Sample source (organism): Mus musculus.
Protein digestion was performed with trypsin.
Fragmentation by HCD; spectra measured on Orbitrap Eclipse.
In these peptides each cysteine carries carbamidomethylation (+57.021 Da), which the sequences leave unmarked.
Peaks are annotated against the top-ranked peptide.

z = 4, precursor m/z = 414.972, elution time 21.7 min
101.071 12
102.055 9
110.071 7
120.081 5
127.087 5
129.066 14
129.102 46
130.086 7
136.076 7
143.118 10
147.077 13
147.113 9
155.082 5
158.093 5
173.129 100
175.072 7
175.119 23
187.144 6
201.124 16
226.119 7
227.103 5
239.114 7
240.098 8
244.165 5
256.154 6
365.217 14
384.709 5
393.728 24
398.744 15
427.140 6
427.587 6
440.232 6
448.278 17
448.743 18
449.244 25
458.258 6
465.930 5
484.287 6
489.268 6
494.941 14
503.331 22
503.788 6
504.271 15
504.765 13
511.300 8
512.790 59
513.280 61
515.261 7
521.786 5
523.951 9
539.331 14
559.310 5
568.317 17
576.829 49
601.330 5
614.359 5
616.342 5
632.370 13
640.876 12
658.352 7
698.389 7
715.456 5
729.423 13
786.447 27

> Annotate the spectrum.
101.07,immonium Q
102.06,immonium E
147.08,a2
158.09,y1-NH3
175.07,b2
175.12,y1
365.22,int(PPGL)
398.74,y7^2+
427.59,y11^3+
448.28,y8^2+
465.93,y12^3+
494.94,y13^3+
523.95,y14^3+
539.33,y5
568.32,y10-NH3^2+
576.83,y10^2+
640.88,y11^2+
698.39,y12^2+

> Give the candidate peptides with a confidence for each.
1. SSSDKQEVTRPPGLR	0.99
Apparently also in the isolation window: SLQQGPESLRK [z=3] - y1 147.11, b2 201.12, y4 503.33, y5 632.37, y6 729.42, y7 786.45